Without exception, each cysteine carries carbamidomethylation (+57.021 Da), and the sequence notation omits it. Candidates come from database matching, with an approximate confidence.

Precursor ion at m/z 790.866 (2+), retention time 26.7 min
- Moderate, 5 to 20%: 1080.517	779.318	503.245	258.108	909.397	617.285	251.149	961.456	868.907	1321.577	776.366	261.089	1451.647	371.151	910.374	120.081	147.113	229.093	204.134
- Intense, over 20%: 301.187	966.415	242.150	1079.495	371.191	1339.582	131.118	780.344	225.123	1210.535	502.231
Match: LQEMLGEYNSDPGK
Reliability: confident
PTMs: none
Monoisotopic mass: 1579.7188 Da
Matched intensity: 82%
Backbone bonds with an ion: 11 of 13
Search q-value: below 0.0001
Source protein: Exportin-2 (NEZAVI_LOCUS654, A0A9P0E1H7)
Measured neutral mass: 1579.717 Da
Order not shown by the fragments: L1-Q2, S10-D11
Fragment annotation: 147.113 [y1], 204.134 [y2], 225.123 [b2-NH3], 242.150 [b2], 258.108 [int QE], 261.089 [int EM], 301.187 [y3], 371.191 [b3], 502.231 [b4], 503.245 [y5], 617.285 [y6], 780.344 [y7], 909.397 [y8], 966.415 [y9], 1079.495 [y10], 1210.535 [y11], 1321.577 [y12-H2O], 1339.582 [y12]

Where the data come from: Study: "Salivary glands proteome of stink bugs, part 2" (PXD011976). Species of origin: Nezara viridula. Conditions of this sample: material: salivary glands; sex and stage: mature female; extract: soluble protein extract, trypsin digest. The protein sample was treated with trypsin for digestion. MS instrument: Q Exactive Plus.